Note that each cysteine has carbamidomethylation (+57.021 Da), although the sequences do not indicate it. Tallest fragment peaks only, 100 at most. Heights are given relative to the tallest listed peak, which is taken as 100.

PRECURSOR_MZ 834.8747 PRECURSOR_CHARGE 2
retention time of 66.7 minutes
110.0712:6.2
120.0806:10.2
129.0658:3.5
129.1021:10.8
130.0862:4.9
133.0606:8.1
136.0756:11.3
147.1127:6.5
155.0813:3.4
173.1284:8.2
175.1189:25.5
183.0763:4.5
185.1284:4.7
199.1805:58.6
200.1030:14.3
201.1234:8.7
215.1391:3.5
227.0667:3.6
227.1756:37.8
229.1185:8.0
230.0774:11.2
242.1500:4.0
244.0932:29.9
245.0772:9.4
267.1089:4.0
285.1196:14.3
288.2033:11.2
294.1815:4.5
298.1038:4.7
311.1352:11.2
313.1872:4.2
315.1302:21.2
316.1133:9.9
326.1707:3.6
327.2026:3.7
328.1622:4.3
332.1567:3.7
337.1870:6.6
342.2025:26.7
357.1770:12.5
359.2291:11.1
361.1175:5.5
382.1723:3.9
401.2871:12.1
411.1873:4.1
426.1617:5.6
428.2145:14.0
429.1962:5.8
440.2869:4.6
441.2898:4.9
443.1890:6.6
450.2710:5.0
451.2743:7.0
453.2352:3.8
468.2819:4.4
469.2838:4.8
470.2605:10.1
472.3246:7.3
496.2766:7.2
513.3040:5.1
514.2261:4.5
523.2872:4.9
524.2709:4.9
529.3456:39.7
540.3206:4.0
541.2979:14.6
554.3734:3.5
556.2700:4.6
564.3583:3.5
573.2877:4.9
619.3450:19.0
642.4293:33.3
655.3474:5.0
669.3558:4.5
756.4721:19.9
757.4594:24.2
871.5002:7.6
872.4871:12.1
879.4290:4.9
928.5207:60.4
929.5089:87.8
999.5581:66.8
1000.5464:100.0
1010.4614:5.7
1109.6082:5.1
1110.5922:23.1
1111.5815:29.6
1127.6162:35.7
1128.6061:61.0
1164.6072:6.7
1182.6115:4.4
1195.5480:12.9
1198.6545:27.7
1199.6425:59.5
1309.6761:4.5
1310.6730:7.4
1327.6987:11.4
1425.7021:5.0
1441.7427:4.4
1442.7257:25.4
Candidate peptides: {"GDGMIGQMMEPVEFK": "80%"}
What each peak is: 120.0806: imm(F) | 129.1021: y1-H2O+ | 130.0862: y1-NH3+ | 147.1127: y1+ | 230.0774: b3+ | 294.1815: y2+ | 361.1175: b4+ | 619.3450: y5+ | 879.4290: y7+ | 1010.4614: y8+ | 1195.5480: y10+

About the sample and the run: The proteins underwent trypsin digestion. Instrument: Orbitrap Exploris 480, HCD.